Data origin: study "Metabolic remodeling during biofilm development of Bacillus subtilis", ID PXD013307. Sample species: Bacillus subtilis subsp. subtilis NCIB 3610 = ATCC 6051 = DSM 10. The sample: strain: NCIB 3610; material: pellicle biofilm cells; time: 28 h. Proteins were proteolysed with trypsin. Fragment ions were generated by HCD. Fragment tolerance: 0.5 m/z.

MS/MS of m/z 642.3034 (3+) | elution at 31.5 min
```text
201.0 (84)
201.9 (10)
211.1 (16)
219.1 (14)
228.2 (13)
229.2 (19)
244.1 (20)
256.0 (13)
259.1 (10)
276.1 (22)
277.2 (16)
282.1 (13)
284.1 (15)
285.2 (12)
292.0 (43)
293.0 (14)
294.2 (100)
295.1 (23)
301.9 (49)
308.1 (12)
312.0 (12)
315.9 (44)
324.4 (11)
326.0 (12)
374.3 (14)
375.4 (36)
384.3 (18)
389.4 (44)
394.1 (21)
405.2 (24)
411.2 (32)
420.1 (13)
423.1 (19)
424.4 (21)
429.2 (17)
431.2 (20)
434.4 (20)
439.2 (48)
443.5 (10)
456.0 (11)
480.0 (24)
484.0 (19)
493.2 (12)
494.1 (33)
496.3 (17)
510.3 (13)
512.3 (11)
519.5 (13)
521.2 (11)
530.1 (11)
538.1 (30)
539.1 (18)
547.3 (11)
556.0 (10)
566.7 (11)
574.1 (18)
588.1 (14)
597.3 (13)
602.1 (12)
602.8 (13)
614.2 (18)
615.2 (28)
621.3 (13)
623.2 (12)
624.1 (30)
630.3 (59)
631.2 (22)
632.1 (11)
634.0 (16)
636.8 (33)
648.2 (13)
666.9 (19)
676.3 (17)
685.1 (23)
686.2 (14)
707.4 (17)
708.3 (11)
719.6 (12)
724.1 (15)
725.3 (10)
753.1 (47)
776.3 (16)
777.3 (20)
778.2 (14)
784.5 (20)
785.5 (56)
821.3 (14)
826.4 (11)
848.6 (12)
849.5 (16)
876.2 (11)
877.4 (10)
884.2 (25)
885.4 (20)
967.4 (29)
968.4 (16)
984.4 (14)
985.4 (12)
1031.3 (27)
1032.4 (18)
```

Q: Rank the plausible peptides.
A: EVKPGHFVM[Oxidation]C[Carbamidomethyl]TEAEFK - high, 99%

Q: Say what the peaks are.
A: a2+ = 201.0, y2+ = 294.2, y3+ = 423.1, y4+ = 494.1, b9++ = 521.2, y5+ = 623.2, b6-H2O+ or y10-H2O++ = 630.3, b6+ = 648.2, y6+ = 724.1, y7+ = 884.2, y8+ = 1031.3, y8+ 13C = 1032.4

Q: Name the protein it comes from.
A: Oligopeptide transport ATP-binding protein OppF (oppF, P24137), residues 287 to 302.

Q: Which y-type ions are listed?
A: y2, y3, y4, y5, y6, y7 and y8.